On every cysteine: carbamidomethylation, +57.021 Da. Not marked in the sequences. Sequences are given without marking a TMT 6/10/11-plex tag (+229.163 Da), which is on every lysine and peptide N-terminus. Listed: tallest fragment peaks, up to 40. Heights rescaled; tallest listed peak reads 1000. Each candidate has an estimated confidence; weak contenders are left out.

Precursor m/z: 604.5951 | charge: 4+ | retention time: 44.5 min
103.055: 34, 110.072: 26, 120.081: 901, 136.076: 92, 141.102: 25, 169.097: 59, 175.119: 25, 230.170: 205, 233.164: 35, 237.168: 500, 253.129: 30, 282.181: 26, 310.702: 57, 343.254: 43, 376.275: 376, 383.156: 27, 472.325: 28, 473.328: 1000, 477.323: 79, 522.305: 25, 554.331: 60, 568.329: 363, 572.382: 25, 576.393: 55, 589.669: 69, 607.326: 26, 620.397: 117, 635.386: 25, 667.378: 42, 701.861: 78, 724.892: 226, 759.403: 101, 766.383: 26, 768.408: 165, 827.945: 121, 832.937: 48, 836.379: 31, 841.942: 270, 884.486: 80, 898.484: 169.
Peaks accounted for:
  376.28 y1 +K
  473.33 y2 +P
  237.17 y2^2
  620.40 y3 +F
  310.70 y3^2
  607.33 b3 +TFE
  568.33 b6^2 +GNK
  667.38 b8^2 +PT
  724.89 b9^2 +N[+0.9840]
  768.41 b10^2 +S
  841.94 b11^2 +F
  898.48 b12^2 +L
  759.40 b10-18^2
  832.94 b11-18^2
  120.08 immonium F
  230.17 whole tag
Candidate sequences:
* TFEGNKPTN[+0.9840]SFLFPK (very strong, 98%)
Modified residues: deamidation on N9 | Chemical formula: C105[13C]12H178N21[15N]3O30 | Theoretical neutral mass: 2414.3454 Da | Intensity explained: 80% | Bonds covered: 9 of 14 | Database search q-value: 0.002 | Taxon: Oceanidesulfovibrio marinus | Neutral mass: 2414.351 Da | Order taken from the database: T1-E3, G4-K6, P7-T8

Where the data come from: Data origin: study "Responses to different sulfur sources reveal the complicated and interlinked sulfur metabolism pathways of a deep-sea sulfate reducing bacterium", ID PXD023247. Taxonomy: Oceanidesulfovibrio marinus. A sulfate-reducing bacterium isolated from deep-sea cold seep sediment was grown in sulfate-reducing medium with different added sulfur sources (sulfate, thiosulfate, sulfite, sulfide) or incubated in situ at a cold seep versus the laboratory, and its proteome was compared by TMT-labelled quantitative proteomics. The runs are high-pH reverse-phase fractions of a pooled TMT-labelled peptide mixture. Recorded for this sample: run type: fraction series; strain: CS1; material: cells. Digested with trypsin. Instrument: Q Exactive Plus (fragmentation by HCD).